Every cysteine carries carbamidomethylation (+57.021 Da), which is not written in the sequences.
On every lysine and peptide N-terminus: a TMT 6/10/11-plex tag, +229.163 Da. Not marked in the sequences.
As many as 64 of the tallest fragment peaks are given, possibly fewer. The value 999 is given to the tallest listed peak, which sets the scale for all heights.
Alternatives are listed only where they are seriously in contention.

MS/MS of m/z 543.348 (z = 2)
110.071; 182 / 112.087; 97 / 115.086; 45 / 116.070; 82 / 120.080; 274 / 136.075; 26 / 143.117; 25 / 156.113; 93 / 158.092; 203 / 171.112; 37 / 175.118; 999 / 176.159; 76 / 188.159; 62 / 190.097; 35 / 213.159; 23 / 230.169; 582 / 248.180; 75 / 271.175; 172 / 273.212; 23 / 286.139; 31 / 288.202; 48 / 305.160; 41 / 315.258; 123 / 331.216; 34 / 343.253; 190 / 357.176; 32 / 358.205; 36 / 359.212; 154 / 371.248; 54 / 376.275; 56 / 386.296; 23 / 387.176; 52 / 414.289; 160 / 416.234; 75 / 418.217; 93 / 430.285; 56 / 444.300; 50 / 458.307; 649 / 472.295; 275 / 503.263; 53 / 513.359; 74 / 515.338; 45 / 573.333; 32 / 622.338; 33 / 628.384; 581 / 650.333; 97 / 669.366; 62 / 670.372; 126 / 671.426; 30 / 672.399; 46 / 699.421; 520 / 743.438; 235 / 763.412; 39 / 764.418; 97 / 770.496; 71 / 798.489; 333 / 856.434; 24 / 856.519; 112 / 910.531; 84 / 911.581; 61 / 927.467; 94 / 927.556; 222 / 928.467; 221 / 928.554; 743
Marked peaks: [(175.118, "y1 +R"), (288.202, "y2 +L"), (458.307, "y4 +AV"), (573.333, "y5 +D"), (672.399, "y6 +V"), (743.438, "y7 +A"), (343.253, "b1 +L"), (414.289, "b2 +A"), (513.359, "b3 +V"), (628.384, "b4 +D"), (699.421, "b5 +A"), (798.489, "b6 +V"), (158.092, "y1-17"), (271.175, "y2-17"), (315.258, "a1"), (386.296, "a2"), (671.426, "a5"), (770.496, "a6"), (143.117, "int. AV-28"), (171.112, "int. AV"), (213.159, "int. VL"), (286.139, "int. AVD"), (357.176, "int. AVDA"), (112.087, "R-17 immonium"), (230.169, "cleaved tag")]
Proposed sequence: LAVDAVLR
Posterior probability: 99%
PTMs: only the fixed ones | Molecular formula: C46[13C]4H89N12[15N]O13 | Calculated mass: 1084.6807 Da | Bond coverage: 7 of 7 | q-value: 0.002 | Order taken from the database: none

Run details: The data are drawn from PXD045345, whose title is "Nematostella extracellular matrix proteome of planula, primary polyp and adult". Organism(s): Nematostella vectensis. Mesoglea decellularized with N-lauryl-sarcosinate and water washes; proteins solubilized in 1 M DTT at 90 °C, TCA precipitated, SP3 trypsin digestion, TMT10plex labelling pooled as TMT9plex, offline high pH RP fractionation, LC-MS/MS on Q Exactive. Experimental condition: material: decellularized mesoglea (extracellular matrix). The digesting enzyme was trypsin. Recorded on Q Exactive.